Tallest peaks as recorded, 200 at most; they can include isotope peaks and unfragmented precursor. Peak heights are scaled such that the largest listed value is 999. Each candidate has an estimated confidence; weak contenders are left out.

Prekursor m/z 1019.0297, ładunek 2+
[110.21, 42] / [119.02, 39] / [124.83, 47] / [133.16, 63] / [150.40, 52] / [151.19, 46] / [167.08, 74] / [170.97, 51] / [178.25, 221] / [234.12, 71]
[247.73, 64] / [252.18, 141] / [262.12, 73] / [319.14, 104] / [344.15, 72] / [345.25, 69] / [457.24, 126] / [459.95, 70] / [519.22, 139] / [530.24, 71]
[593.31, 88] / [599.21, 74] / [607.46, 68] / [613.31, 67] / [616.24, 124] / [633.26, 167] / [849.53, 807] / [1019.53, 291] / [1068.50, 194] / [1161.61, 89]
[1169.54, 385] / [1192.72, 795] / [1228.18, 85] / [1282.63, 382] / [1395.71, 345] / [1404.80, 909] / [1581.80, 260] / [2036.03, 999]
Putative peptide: NFGAENPDPFVPVLNTAVK(+8) (confidence 0.90)
Mods: a heavy SILAC label on K19
Molecular formula: C87[13C]6H141N21[15N]2O28
Calculated mass: 2036.0458 Da
Share of listed intensity explained: 41%
Protein: HEAT repeat-containing protein 1 (HEATR1, Q9H583)
Organism: Homo sapiens
Measured neutral mass: 2036.045 Da
Stretches of unproven order: N1-F2, A4-E5, P7-D8, P9-V11, P12-K19
Peak identities:
a2	234.12
b2	262.12
b3	319.14
b5	519.22
b6-NH3	616.24
b6	633.26
y8	849.53
y11	1192.72
y13	1404.80

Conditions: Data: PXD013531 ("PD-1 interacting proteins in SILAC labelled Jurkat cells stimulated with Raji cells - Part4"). The sample was taken from Homo sapiens. Sample conditions: strain: Jurkat T cells with heavy-labelled Raji B cells; material: PD-1-OST affinity-purified complexes from cell lysate; extract: Strep-Tactin affinity purification. For digestion, trypsin was used. Data were collected on Orbitrap Fusion Lumos. Multiply charged fragments may be listed at their singly charged m/z, since the data were charge-deconvoluted.